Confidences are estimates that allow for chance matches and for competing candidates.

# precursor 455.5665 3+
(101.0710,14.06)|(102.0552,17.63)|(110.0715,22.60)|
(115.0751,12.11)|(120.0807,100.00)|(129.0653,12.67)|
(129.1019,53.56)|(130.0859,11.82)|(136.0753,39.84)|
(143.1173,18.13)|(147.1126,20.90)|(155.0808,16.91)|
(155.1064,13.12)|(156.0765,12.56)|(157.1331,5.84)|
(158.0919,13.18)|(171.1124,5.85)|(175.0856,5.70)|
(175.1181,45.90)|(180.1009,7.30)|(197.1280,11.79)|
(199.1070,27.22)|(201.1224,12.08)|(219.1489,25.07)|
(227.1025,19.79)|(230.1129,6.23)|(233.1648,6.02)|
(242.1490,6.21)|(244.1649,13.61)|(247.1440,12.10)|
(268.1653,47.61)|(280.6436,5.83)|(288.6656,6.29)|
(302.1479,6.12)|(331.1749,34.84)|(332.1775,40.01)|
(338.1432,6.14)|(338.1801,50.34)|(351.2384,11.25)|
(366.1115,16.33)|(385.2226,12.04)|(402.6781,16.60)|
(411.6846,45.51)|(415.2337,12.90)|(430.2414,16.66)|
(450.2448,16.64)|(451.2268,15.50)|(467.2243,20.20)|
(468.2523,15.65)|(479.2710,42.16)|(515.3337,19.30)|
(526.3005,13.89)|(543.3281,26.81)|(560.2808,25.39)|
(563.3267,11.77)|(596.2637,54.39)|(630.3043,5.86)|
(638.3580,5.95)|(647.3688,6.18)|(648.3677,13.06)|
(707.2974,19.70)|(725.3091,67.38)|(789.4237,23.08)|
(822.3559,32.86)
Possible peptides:
#1 KFPGLPEEEYR - 99%
Intensity explained: 56%; Bonds covered: 7 of 10; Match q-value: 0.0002; Species: Mus musculus
Labelled peaks: 120.08 -> imm. F, 725.31 -> y5, 596.26 -> y4, 338.18 -> y2, 268.17 -> int. PGL, 175.12 -> y1, 411.68 -> y6^2, 136.08 -> imm. Y, 822.36 -> y6, 199.11 -> int. PE-CO, 543.33 -> b5, 467.22 -> y3, 227.10 -> int. PE, 707.30 -> y5-H2O, 515.33 -> a5, 143.12 -> int. GL-CO, 102.06 -> imm. E, 155.08 -> int. PG, 430.24 -> b4, 402.68 -> y6-H2O^2, 526.30 -> b5-NH3, 158.09 -> y1-NH3, 415.23 -> int. FPGL, 302.15 -> int. FPG, 171.11 -> int. GL
Probably co-isolated: ARPPGPPELGAFR [z=3] - 450.24 -> y4, 479.27 -> b5, 563.33 -> y5, 789.42 -> y7

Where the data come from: The sample was obtained from Mus musculus. Experimental condition: strain: Pkd1 flox/flox; Pax8rtTA; TetOCre; material: primary kidney cell culture; extract: anti-Anks3 immunoprecipitate, 75 kDa gel band. Peptides were generated by digestion with trypsin. MS used: Q Exactive Plus.